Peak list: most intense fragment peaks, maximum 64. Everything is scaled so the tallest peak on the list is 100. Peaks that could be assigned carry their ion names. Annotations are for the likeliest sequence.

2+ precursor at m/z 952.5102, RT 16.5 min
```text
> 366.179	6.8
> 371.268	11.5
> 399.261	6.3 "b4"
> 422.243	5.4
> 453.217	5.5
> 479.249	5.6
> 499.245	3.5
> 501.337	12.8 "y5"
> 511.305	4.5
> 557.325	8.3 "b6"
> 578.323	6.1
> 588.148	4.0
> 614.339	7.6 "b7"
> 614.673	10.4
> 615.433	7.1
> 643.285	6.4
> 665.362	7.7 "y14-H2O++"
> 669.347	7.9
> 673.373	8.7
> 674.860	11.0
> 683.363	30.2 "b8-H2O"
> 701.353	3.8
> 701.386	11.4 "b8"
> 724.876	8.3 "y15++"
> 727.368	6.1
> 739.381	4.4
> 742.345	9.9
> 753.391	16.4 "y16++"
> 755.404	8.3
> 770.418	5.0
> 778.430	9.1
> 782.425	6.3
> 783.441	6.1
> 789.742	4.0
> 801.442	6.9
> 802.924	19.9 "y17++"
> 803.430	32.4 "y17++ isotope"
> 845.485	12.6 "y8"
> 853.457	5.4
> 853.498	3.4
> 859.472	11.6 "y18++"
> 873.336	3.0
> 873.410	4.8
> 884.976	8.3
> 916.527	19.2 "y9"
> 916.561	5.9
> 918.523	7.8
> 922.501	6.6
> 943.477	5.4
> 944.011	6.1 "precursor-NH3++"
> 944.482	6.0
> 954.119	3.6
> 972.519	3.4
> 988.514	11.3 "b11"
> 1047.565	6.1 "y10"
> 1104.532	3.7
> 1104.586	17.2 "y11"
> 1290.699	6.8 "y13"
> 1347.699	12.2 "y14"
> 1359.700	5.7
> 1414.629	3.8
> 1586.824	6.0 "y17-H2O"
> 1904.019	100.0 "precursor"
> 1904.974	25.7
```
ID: VSIVGTGSVGMAC(cam)AIGIIAK
How sure: very strong
Lower-ranked matches: none
Molecular formula: C82H146N22O25S2; Intensity explained: 57%; Cleavages seen: 12 of 19; Protein match: L-lactate dehydrogenase (Ldhal6b, Q8BVP2); Protein positions: 73-92; Organism: Mus musculus; Neutral mass: 1903.006 Da; Stretches of unproven order: V1-S2, C13-I15, G16-K20

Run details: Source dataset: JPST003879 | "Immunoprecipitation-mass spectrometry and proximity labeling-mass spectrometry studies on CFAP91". The sample was obtained from Mus musculus. Cleavage enzyme: trypsin.